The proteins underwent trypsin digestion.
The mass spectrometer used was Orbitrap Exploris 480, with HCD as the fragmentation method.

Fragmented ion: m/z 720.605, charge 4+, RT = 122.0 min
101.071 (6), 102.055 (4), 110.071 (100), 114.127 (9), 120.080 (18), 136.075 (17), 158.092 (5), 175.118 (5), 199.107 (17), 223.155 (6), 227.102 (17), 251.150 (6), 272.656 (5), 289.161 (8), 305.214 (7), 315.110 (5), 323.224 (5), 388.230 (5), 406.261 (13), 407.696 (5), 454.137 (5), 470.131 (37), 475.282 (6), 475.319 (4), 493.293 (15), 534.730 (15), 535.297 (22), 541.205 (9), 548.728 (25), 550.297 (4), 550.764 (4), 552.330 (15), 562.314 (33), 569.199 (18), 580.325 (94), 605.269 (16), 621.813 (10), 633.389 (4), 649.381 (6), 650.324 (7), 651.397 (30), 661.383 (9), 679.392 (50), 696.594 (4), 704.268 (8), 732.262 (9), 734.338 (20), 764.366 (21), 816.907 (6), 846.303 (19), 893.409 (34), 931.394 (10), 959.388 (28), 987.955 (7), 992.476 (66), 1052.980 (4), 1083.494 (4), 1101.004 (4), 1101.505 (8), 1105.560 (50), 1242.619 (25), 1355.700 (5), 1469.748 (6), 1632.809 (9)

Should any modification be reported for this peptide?
Yes. Modification list: a TMTpro tag on the N-terminus and phosphorylation on Y7.

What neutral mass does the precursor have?
It comes to 2878.391 Da, via (m/z − 1.00728) × 4.

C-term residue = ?
Arginine, i.e. R.

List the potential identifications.
[+304.2071]-TSSVPEY[+79.9663]VYNLHLVENDFVGGR (very strong, 98%)

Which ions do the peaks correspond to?
immonium E 102.055
immonium H 110.071
immonium F 120.080
immonium Y 136.075
y1-NH3 158.092
y1 175.118
int PE-CO 199.107
int LH-CO 223.155
int PE 227.102
int LH 251.150
y3 289.161
whole tag 305.214
y4 388.230
b1 406.261
int PEY[+79.9663] 470.131
b2-H2O 475.282
b2 493.293
y5 535.297
a3 552.330
b3-H2O 562.314
int VPEY[+79.9663] 569.199
b3 580.325
y11^2 621.813
y6 650.324
a4 651.397
b4-H2O 661.383
b4 679.392
int PEY[+79.9663]VY 732.262
y18^3 734.338
y7 764.366
y14^2 816.907
int PEY[+79.9663]VYN 846.303
y8 893.409
y16^2 987.955
y9 992.476
y18^2 1101.004
y18^2 iso1 1101.505
y10 1105.560
y11 1242.619
y12 1355.700
y13 1469.748
y14 1632.809

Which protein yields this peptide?
Plakophilin-2 (PKP2, Q99959), residues 80 to 101.